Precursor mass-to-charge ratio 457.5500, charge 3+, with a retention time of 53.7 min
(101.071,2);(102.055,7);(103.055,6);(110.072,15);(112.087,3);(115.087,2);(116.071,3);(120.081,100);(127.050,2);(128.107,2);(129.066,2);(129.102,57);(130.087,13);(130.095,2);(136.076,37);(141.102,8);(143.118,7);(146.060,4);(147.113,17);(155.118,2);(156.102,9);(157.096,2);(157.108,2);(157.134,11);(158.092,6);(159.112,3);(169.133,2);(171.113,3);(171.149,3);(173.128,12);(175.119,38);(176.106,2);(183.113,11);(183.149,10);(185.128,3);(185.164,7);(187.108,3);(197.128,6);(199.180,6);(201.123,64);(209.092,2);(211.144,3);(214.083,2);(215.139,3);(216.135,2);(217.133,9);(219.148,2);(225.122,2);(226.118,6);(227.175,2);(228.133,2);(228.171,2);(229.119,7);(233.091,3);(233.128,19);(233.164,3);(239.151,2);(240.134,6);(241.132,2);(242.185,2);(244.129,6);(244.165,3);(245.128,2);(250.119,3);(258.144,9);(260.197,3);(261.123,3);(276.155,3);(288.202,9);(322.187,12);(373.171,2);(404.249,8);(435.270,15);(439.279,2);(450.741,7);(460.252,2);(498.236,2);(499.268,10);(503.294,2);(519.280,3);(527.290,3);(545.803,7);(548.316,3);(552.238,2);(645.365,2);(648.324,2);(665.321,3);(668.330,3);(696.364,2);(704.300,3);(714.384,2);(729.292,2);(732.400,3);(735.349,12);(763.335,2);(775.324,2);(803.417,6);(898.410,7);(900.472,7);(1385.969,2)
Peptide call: DIFPYSEN(deam)KEK (confidence 0.90)
Modifications: deamidation on N8; Formula: C62H91N13O22; Share of listed intensity explained: 46%; From protein: PC4 and SFRS1-interacting protein (PSIP1, O75475); Organism: Homo sapiens; Precursor neutral mass: 1369.628 Da; Stretches of unproven order: D1-I2
Identified fragments: imm E at 102.06; imm F at 120.08; y(1)-H2O+ at 129.10; y(1)-NH3+ at 130.09; imm Y at 136.08; y(1)+ at 147.11; a(2)+ at 201.12; b(2)+ at 229.12; y(2)-H2O+ at 258.14; y(2)+ at 276.16; int(EN(deam)K) at 373.17; y(3)+ at 404.25; y(8)++ at 498.24; y(4)+ at 519.28; y(5)+ at 648.32; y(6)+ at 735.35; y(7)+ at 898.41

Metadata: Source species: Homo sapiens. The sample: strain: primary human umbilical vein endothelial cells (HUVEC); material: cells; extract: nuclear protein fraction; treatment: untreated control; method: Q Exactive, data-dependent label-free. The digesting enzyme was trypsin. The spectra were recorded with HCD fragmentation.